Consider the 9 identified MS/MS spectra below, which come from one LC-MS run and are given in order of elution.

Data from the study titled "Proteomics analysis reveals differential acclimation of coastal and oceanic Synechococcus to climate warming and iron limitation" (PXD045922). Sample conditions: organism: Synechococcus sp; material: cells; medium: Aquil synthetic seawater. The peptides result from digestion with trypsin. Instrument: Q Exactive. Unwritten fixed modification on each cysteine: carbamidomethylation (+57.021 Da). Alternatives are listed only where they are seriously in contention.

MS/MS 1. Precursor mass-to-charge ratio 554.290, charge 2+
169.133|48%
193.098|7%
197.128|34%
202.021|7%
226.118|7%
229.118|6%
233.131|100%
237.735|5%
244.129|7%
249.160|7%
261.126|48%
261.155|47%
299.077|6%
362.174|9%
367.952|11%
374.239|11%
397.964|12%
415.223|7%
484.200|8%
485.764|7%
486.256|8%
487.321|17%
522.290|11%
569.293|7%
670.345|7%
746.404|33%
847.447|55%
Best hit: M[Oxidation]LTGSDLLNK
Probability: 0.99
Elemental formula: C46H82N12O17S
Peak assignments: {"261.155": "y2", "374.239": "y3", "487.321": "y4", "746.404": "y7", "847.447": "y8", "261.126": "b2", "362.174": "b3", "244.129": "y2-NH3", "415.223": "y8-H2O++", "197.128": "b2-CH4SO", "233.131": "a2", "522.290": "parent-CH4SO++", "229.118": "internal DL"}

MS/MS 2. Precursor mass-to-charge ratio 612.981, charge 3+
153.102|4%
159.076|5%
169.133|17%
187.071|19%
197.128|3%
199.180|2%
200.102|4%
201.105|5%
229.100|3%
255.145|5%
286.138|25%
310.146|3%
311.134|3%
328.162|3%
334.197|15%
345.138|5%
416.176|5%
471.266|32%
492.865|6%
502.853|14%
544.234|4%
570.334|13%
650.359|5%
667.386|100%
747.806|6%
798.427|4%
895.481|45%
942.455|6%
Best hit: GEVLSEQAQPMPVGAAPR
Probability: 0.90
Elemental formula: C78H129N23O26S
Peak assignments: {"471.266": "y5", "570.334": "y6", "667.386": "y7", "334.197": "y7++", "798.427": "y8", "895.481": "y9", "187.071": "b2", "286.138": "b3", "942.455": "b9", "255.145": "y2-NH3", "650.359": "y7-NH3", "159.076": "a2", "169.133": "internal PV-CO", "197.128": "internal PV", "200.102": "internal QA", "201.105": "internal PM-CO", "229.100": "internal PM", "328.162": "internal QAQ", "345.138": "internal SEQ", "416.176": "internal SEQA"}

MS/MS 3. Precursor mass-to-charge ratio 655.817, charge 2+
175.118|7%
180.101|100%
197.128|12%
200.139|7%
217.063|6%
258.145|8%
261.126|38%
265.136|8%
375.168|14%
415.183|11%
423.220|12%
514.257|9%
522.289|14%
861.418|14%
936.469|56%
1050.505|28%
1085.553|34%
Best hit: LM[Oxidation]NPTTDVFEK
Probability: 0.90
Elemental formula: C57H91N13O20S
Peak assignments: {"423.220": "y3", "522.289": "y4", "936.469": "y8", "1050.505": "y9", "261.126": "b2", "375.168": "b3", "258.145": "y2-H2O", "197.128": "b2-CH4SO", "415.183": "internal PTTD"}

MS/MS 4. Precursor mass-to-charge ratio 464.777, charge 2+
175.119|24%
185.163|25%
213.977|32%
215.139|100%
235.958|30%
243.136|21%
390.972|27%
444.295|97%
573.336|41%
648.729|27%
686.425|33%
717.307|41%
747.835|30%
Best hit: EILEVVAR
Probability: 0.98
Elemental formula: C41H73N11O13
Peak assignments: {"175.119": "y1", "444.295": "y4", "573.336": "y5", "686.425": "y6", "243.136": "b2", "215.139": "a2"}

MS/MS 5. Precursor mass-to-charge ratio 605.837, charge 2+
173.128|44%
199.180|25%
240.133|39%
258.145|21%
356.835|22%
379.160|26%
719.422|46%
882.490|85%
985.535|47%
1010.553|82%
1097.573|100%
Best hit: ISGAYITSSLAK
Probability: 0.90
Elemental formula: C54H91N13O18
Peak assignments: {"719.422": "y7", "882.490": "y8", "1010.553": "y10", "1097.573": "y11", "258.145": "b3", "240.133": "b3-H2O", "173.128": "a2", "379.160": "internal SGAY"}

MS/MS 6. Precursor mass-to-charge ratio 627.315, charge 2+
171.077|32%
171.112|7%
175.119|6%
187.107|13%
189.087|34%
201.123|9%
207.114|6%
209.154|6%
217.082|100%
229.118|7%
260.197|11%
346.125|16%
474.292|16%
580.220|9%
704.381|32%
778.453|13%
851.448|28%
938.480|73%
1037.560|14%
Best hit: TDVSFTEDVLK
Probability: 0.99
Elemental formula: C55H88N12O21
Peak assignments: {"260.197": "y2", "474.292": "y4", "704.381": "y6", "851.448": "y7", "938.480": "y8", "1037.560": "y9", "217.082": "b2", "189.087": "a2", "187.107": "internal VS", "346.125": "internal TED"}

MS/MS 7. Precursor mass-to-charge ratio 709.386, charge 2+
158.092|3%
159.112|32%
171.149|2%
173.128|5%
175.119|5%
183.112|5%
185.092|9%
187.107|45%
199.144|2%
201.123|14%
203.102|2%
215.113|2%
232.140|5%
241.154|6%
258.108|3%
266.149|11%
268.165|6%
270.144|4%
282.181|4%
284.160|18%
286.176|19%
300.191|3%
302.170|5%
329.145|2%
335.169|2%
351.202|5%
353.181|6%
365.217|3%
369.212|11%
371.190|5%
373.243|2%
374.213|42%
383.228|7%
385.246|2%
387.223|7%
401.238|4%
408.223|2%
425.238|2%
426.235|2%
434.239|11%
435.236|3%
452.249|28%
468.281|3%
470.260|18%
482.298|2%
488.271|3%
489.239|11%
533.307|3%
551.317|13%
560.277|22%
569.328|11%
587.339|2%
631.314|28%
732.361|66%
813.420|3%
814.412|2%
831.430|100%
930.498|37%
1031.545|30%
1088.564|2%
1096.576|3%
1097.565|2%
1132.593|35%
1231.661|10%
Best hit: SVVTTVVTAADAAGR
Probability: 0.99
Elemental formula: C59H104N18O22
Peak assignments: {"175.119": "y1", "232.140": "y2", "374.213": "y4", "489.239": "y5", "560.277": "y6", "631.314": "y7", "732.361": "y8", "831.430": "y9", "930.498": "y10", "1031.545": "y11", "1132.593": "y12", "1231.661": "y13", "187.107": "b2", "286.176": "b3", "387.223": "b4", "488.271": "b5", "587.339": "b6", "158.092": "y1-NH3", "215.113": "y2-NH3", "813.420": "y9-H2O", "268.165": "b3-H2O", "369.212": "b4-H2O", "470.260": "b5-H2O", "569.328": "b6-H2O", "159.112": "a2", "171.149": "internal VV-CO", "173.128": "internal VT-CO", "183.112": "internal VT-H2O", "185.092": "internal TT-H2O", "199.144": "internal VV", "201.123": "internal VT", "203.102": "internal TT", "258.108": "internal AAD", "282.181": "internal VVT-H2O", "284.160": "internal VTT-H2O", "300.191": "internal VVT", "302.170": "internal VTT", "329.145": "internal AADA", "401.238": "internal VVTT"}

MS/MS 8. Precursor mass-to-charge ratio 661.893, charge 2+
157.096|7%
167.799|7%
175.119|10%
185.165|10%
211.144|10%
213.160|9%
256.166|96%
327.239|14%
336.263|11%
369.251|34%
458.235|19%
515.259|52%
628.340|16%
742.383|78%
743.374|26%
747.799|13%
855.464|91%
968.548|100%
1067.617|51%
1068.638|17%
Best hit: VGVVLLNLGGPER
Probability: 0.99
Elemental formula: C59H103N17O17
Peak assignments: {"175.119": "y1", "458.235": "y4", "515.259": "y5", "628.340": "y6", "742.383": "y7", "855.464": "y8", "968.548": "y9", "1067.617": "y10", "157.096": "b2", "256.166": "b3", "185.165": "internal VL-CO", "213.160": "internal VL", "369.251": "internal GVVL"}

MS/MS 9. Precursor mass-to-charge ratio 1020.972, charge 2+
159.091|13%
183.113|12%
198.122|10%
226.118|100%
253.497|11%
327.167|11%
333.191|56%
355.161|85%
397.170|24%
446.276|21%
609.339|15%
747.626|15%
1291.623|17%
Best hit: [Gln->pyro-Glu]-QVADPQESAYNM[Oxidation]VYLWK
Probability: 0.90
Elemental formula: C93H133N21O29S
Peak assignments: {"333.191": "y2", "446.276": "y3", "609.339": "y4", "397.170": "b4", "183.113": "a2", "355.161": "internal PQE", "159.091": "imm. W"}